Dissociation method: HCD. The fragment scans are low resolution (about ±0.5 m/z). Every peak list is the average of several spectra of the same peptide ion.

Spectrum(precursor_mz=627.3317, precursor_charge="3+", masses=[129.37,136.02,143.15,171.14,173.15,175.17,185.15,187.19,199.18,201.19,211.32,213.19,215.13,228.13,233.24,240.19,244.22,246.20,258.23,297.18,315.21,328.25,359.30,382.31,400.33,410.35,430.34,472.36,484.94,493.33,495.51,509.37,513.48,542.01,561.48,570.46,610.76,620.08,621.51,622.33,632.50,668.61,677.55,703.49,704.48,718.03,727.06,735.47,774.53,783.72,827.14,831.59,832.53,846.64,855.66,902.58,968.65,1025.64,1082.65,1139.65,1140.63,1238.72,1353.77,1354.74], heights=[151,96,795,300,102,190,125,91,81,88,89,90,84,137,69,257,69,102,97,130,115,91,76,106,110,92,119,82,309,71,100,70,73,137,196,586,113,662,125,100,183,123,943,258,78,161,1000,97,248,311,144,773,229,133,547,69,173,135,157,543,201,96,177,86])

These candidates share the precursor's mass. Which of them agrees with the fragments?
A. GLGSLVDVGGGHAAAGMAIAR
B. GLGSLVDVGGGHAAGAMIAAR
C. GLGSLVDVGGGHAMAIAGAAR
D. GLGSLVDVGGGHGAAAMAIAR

It's D: GLGSLVDVGGGHGAAAMAIAR.

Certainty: confident, 99%
Peak labels: a2 at 143.15, b2 at 171.14, y1 at 175.17, y2 at 246.20, b4-H2O at 297.18, b4 at 315.21, y3 at 359.30, b5-H2O at 410.35, y4 at 430.34, y10^2 at 484.94, b6-H2O at 509.37, y11^2 at 513.48, y12^2 at 542.01, y5 at 561.48, y13^2 at 570.46, y14^2 at 620.08, precursor-H2O^3 at 621.51, y6 at 632.50, y15-H2O^2 at 668.61, y15^2 at 677.55, y7 at 703.49, y7 iso1 at 704.48, y16^2 at 727.06, y8 at 774.53, y17^2 at 783.72, y18^2 at 827.14, y9 at 831.59, y9 iso1 at 832.53, y19-H2O^2 at 846.64, y19^2 at 855.66, y10 at 968.65, y11 at 1025.64, y12 at 1082.65, y13 at 1139.65, y13 iso1 at 1140.63, y14 at 1238.72, y15 at 1353.77, y15 iso1 at 1354.74